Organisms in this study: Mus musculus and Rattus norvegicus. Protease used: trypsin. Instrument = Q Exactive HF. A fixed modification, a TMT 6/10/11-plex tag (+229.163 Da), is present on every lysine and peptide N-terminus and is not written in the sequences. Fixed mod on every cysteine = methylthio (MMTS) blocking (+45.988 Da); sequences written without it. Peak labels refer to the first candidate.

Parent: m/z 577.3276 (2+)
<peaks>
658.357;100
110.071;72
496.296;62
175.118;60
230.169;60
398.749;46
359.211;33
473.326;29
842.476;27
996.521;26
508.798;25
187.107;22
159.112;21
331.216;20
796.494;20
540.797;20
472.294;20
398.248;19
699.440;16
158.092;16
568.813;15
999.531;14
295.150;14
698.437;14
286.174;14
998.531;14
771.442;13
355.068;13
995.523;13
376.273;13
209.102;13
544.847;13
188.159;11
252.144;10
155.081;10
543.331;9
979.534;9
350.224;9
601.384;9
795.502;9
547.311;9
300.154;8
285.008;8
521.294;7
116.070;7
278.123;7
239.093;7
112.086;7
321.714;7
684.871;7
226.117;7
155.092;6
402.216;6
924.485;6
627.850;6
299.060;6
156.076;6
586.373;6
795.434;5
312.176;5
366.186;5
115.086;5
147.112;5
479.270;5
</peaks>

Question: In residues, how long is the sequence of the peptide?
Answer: Residue count: 8.

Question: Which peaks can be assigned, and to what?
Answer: {"y1": 175.118, "y2": 312.176, "y4": 496.296, "b1": 359.211, "b2": 472.294, "b3": 543.331, "b4": 658.357, "b5": 771.442, "b6": 842.476, "b7": 979.534, "y1-17": 158.092, "y2-17": 295.150, "y3-17": 366.186, "y4-17": 479.270, "a1": 331.216, "precursor-17^2+": 568.813, "internal AH": 209.102, "internal LAD": 300.154, "Imm-H": 110.071, "Imm-R-17": 112.086, "whole tag": 230.169}

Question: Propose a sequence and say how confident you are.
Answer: ELADIAHR
How sure: almost certain, 99%
Other possibilities: none